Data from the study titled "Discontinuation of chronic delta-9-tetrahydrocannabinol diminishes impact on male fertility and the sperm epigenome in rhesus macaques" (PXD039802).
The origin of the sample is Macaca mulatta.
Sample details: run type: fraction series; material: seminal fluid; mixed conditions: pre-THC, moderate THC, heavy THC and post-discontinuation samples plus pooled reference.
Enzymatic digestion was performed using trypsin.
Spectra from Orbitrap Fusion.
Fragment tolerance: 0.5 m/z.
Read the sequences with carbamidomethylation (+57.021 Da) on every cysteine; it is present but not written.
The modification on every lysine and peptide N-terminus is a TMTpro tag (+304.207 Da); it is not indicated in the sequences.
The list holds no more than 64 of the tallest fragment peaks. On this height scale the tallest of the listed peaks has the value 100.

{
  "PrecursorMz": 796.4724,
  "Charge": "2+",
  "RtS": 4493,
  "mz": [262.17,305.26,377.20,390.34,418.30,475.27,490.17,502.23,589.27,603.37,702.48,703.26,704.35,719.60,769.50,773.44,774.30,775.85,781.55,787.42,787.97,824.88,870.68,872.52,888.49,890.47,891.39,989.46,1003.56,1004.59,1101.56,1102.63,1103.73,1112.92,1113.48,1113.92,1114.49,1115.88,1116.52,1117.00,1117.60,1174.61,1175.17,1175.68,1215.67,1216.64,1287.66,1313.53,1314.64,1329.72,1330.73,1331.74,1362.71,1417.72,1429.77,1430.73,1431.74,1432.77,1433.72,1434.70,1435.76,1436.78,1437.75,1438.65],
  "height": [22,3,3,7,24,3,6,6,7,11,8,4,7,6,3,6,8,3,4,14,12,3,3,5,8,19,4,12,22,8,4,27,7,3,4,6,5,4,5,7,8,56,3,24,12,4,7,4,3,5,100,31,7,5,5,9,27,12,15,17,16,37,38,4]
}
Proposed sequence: IGQTSVLVIDSR
Match probability: 99%
Mods: only the fixed ones; Theoretical neutral mass: 1590.9266 Da; Precursor mass error: +2.3 ppm; Explained intensity: 59%; Cleavages seen: 10 of 11; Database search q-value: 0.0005; From protein: Polymeric immunoglobulin receptor (PIGR, F6WY82); Location: 169-180; Species: Macaca mulatta; Order not shown by the fragments: S5-V6
Peak identities: y2 at 262.17; y3 at 377.20; a1 at 390.34; b1 at 418.30; b2 at 475.27; y4 at 490.17; y5 at 589.27; b3 at 603.37; y6 at 702.48; b4 at 704.35; b5-H2O at 773.44; b5-NH3 at 774.30; p-H2O 2+ at 787.42; b6-H2O at 872.52; y8 at 888.49; b6 at 890.47; b6 iso1 at 891.39; y9 at 989.46; b7 at 1003.56; b7 iso1 at 1004.59; b8 at 1102.63; b8 iso1 at 1103.73; y10 at 1117.60; y11 at 1174.61; b9 at 1215.67; b9 iso1 at 1216.64; b10 at 1330.73; b10 iso1 at 1331.74; b11 at 1417.72